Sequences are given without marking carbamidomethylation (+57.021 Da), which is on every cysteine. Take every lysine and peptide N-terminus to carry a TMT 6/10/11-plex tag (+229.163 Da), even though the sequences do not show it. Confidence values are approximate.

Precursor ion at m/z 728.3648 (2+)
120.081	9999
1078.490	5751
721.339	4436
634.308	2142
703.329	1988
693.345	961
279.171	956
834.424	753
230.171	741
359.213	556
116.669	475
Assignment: EMSGSLEDVFL, 0.99
Monoisotopic mass: 1454.7166 Da; Precursor error: -1.1 ppm; Share of listed intensity explained: 98%; Bond coverage: 6 of 10; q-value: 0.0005; From protein: Annexin A4 isoform X1 (anxa4, A0AC58GJ28); Protein's organism: Danio rerio; Precursor neutral mass: 1454.715 Da; Residues whose order the peaks leave open: M2-G4, E7-D8, F10-L11
Explained peaks:
120.081	9999 = imm F
1078.490	5751 = b8
721.339	4436 = b5
634.308	2142 = b4
703.329	1988 = b5-18
693.345	961 = a5
279.171	956 = y2
834.424	753 = b6
230.171	741 = intact tag
359.213	556 = b1
116.669	475 = n/a

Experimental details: Sample source (organism): Danio rerio. Sample details: material: liver; time: 21 days exposure. Digestion of the proteins employed trypsin. Recorded on Q Exactive.